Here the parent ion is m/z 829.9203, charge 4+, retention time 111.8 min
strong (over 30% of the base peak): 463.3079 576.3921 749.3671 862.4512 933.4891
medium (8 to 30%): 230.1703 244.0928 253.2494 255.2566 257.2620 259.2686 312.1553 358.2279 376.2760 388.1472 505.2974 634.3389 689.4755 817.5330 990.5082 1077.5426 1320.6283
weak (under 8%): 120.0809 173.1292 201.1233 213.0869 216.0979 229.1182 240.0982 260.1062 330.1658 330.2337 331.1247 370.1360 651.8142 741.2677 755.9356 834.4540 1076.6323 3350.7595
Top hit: [+229.1629]-QFEDLAGSQDMESIVETMMQQLLSK[+229.1629]
Conf.: almost certain
Not ruled out: none
Mods: a TMT 6/10/11-plex tag on the N-terminus and a TMT 6/10/11-plex tag on K25 | Molecular formula: C136[13C]8H236N32[15N]2O48S3 | Intensity explained: 82% | Backbone bonds with an ion: 15 of 24 | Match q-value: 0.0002 | Source protein: Uncharacterized protein (KIW84_042216, A0A9D5ASS7) | Protein positions: 119-143 | Taxon: Pisum sativum
Peak labels:
mz,ion
376.2760,y1
463.3079,y2
576.3921,y3
689.4755,y4
817.5330,y5
1076.6323,y7
358.2279,b1
505.2974,b2
634.3389,b3
749.3671,b4
862.4512,b5
933.4891,b6
990.5082,b7
1077.5426,b8
1320.6283,b10
330.2337,a1
834.4540,a5
173.1292,internal-SI-CO
201.1233,internal-SI
216.0979,internal-SQ
229.1182,internal-DL
244.0928,internal-QD
260.1062,internal-MQ
312.1553,internal-ESI-H2O
330.1658,internal-ESI
331.1247,internal-SQD
388.1472,internal-GSQD
120.0809,immonium F
230.1703,cleaved tag

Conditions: Organism: Lathyrus oleraceus subsp. oleraceus. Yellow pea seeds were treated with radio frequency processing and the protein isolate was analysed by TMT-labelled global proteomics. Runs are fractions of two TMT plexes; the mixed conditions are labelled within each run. Sample conditions: material: seed protein isolate. Protease: trypsin. MS/MS acquired on Q Exactive.